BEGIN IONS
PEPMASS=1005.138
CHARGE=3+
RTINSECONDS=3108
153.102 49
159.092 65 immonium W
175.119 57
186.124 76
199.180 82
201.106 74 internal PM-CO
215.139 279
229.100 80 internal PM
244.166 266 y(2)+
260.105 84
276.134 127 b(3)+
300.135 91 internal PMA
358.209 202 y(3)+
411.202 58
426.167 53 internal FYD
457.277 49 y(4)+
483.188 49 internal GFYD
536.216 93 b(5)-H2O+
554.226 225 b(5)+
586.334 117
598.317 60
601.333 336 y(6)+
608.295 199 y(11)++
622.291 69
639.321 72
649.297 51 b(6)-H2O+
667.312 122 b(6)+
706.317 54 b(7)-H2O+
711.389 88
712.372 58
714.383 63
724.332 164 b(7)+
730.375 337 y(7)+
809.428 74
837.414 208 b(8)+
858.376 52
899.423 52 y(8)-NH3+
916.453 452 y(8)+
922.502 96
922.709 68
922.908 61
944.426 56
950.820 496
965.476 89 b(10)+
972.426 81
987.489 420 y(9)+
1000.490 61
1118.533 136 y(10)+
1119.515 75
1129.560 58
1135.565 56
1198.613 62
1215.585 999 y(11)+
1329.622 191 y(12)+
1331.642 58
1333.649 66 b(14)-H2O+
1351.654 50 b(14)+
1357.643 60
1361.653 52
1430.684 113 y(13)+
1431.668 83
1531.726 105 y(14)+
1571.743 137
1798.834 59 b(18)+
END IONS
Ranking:
  AGFYDIGIGAGLESMTTNPMAWEGSVNPK [0.99]
Formula: C133H201N33O43S2
Matched intensity: 66%
Bond coverage: 19 of 28
Protein: acetyl-CoA C-acyltransferase (LOC104232816, A0A1U7X0N9)
Protein positions: 156-184
Precursor neutral mass: 3012.392 Da

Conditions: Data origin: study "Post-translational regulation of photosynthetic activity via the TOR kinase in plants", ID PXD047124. The sample was prepared from Nicotiana benthamiana. Experimental condition: material: leaf; treatment: vehicle (DMSO). Peptides were generated by digestion with trypsin. Mass spectrometer Q Exactive, fragmentation HCD.